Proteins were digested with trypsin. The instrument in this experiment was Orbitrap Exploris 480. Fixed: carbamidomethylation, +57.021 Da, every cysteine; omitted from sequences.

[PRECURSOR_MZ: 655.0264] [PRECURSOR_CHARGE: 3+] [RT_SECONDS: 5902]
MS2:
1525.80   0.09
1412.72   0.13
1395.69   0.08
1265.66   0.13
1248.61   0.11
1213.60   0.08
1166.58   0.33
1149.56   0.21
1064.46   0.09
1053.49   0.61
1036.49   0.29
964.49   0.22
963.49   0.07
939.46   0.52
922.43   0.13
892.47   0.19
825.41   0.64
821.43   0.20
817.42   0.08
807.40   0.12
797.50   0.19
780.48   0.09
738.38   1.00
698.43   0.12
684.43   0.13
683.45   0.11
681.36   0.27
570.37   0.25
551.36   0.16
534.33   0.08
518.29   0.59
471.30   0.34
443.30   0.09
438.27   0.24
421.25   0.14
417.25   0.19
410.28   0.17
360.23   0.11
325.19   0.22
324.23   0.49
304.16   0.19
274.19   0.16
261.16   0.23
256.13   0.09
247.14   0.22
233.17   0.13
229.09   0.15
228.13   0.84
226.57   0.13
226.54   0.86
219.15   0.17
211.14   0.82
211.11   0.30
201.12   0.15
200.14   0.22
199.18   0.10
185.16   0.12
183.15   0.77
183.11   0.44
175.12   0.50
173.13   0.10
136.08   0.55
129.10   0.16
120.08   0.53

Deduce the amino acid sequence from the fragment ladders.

Taking the precursor at m/z 655.0264 with its charge of 3+, we get a neutral mass of 1962.057 Da.

y-ion series, C-terminus onward, starting at 19.018 (water plus a proton):
y1 175.12: +156.10 = R
y2 304.16: +129.04 = E
y3 417.25: +113.09 = L/I
y4 518.29: +101.04 = T
y5 681.36: +163.07 = Y
y6 738.38: +57.02 = G
y7 825.41: +87.03 = S
y8 939.46: +114.05 = N
y9 1053.49: +114.03 = N
y10 1166.58: +113.09 = L/I
y11 1265.66: +99.08 = V
y12 1412.72: +147.06 = F
y13 1525.80: +113.08 = L/I
Last y ion to whole peptide (MH+): 437.26 = a stretch of undetermined residues

The b series is read from the N-terminus and starts from a proton (1.007):
b2 228.13: +227.12 = maybe A + R, or L/I + N, or Q + V; order not shown
b3 325.19: +97.06 = P
b4 438.27: +113.08 = L/I
b5 551.36: +113.09 = L/I
b6 698.43: +147.07 = F
b7 797.50: +99.07 = V

So far the sequence reads [227.12]PLLFVLNNSGYTLER, with masses in place of the unread parts. L = Leu or Ile.

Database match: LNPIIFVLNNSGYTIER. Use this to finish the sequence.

The gap of 227.12 is LN, calculated 227.127.
Peptide mass: 1962.057 Da (calculated).

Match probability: 0.99
Interpreted peaks:
imm. F	120.08
imm. Y	136.08
y1	175.12
int(PI-CO)	183.15
a2	200.14
b2-NH3	211.11
int(PI)	211.14
int(FV-CO)	219.15
b2	228.13
int(NN)	229.09
int(IF-CO)	233.17
int(FV)	247.14
int(IF)	261.16
y2	304.16
int(PII)	324.23
b3	325.19
int(IFV)	360.23
a4	410.28
y3	417.25
b4-NH3	421.25
b4	438.27
int(PIIF)	471.30
y4	518.29
b5-NH3	534.33
b5	551.36
int(PIIFV)	570.37
y5	681.36
int(PIIFVL)	683.45
b6	698.43
y6	738.38
b7-NH3	780.48
b7	797.50
y7-H2O	807.40
y7	825.41
y8-NH3	922.43
y8	939.46
y9	1053.49
y10-NH3	1149.56
y10	1166.58
y11-NH3	1248.61
y11	1265.66
y12-NH3	1395.69
y12	1412.72
y13	1525.80